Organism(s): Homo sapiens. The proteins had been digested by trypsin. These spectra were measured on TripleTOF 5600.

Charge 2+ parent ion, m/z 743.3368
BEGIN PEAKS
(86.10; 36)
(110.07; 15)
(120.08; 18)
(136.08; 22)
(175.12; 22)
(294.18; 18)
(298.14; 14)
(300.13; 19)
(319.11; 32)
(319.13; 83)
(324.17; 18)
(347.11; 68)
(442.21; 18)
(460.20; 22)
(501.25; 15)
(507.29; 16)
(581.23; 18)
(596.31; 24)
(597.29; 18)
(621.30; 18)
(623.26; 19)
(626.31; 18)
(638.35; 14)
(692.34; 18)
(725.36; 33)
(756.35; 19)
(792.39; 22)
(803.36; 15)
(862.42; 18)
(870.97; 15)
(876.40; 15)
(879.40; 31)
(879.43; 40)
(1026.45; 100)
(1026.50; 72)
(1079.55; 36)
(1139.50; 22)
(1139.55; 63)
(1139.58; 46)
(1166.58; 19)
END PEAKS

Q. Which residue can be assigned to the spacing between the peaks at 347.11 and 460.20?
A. The gap is 113.09, which matches leucine or isoleucine (L/I), residue mass 113.08.

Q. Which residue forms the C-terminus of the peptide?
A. R, that is, arginine.

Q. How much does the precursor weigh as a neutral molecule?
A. Neutral mass: 1484.659 Da; formula: (m/z − 1.00728) × 2.

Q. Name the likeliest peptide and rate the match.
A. C[+57.0215]WIFSC[+57.0215]LNVMR (very high)

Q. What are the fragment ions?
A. y1 at 175.12; a2 at 319.13; b2 at 347.11; b3 at 460.20; y6 at 792.39; y7 at 879.40; y8 at 1026.50; y9 at 1139.58

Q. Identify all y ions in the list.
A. y1, y6, y7, y8 and y9.

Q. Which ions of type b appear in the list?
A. b2 and b3.

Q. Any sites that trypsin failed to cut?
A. Zero missed sites.